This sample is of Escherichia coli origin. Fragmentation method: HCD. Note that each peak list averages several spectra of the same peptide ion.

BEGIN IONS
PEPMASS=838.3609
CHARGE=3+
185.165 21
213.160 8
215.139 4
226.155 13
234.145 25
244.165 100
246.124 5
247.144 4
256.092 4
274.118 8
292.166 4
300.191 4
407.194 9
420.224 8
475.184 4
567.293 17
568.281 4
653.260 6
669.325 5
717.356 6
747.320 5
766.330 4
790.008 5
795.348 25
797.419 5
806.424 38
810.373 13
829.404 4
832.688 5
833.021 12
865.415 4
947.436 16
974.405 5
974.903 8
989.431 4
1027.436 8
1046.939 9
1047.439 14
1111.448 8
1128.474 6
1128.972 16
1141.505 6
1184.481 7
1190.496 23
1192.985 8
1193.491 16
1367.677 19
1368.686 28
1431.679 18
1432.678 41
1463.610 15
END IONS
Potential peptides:
1) KYDMDLVVC[Glutathione]GHHQDFWSK (confidence 99%)
Calculated mass: 2512.0610 Da; Share of listed intensity explained: 28%; Protein match: Universal stress protein A (uspA, P0AED0); Residues: 101-118; Stretches of unproven order: M4-D5, V8-C9, G10-H11, Q13-D14, S17-K18
Fragment assignments: y2 234.145, y3 420.224, y4 567.293, y6 810.373, y7 947.436, y9 1141.505, y16^2 1111.448, y17^2 1192.985, b2 292.166, b3 407.194, b5 653.260, b6 766.330, b7 865.415, b15^2 1047.439, y17-NH3^2 1184.481, prec-NH3^3 832.688, internal-DMDL 475.184, prec-NH3^3 M+1 833.021, y17^2 M+1 1193.491